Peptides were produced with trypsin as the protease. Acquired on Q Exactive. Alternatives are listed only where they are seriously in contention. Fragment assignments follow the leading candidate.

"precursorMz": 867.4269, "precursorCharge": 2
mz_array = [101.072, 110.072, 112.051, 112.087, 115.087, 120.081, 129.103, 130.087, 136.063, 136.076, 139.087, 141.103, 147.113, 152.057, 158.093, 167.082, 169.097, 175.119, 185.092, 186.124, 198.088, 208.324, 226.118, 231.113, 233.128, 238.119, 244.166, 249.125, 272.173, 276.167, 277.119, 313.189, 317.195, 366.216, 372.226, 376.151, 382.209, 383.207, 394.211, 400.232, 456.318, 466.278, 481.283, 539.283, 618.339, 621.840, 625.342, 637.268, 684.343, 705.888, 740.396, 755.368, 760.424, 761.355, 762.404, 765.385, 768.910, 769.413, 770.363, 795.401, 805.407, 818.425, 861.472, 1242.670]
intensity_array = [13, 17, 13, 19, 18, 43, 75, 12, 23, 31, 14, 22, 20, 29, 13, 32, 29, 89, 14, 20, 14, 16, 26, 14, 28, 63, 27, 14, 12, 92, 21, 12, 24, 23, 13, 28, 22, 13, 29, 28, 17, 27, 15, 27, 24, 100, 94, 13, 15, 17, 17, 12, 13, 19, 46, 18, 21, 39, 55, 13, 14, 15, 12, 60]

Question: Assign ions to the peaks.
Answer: y(1) +R (175.12), y(3) +PQ (400.23), y(5) +PQ (625.34), y(6) +H (762.40), y(7) +V (861.47), y(12) (1242.67), y(12)++ (621.84), y(14)++ +PA (705.89), y(1)-NH3 (158.09), y(3)-NH3 (383.21), y(15)-H3PO4++ (740.40), y(16)-H3PO4++ (768.91), b(2)-H2O (139.09), b(3)-H3PO4 (226.12), b(5)-H3PO4 (394.21), a(2) (129.10), int(PGGGL) (382.21), imm. Q (101.07), imm. H (110.07), imm. R-NH3 (112.09), y(16)-H3PO4++ M+1 (769.41)

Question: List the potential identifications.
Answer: {"VGS[+79.9663]PAPGGGLVHPQPQR": "99%"}

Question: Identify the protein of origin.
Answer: chitinase (NCU08072, Q7SGL2), residues 545 to 561.

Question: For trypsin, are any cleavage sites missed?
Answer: There are none.

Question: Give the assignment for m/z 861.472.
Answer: The m/z 861.472 peak is y(7), meaning the last 7 residues (VHPQPQR), charge 1+.

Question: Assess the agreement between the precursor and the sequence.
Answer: Since the calculated m/z is 867.4278, the error works out to -1.0 ppm.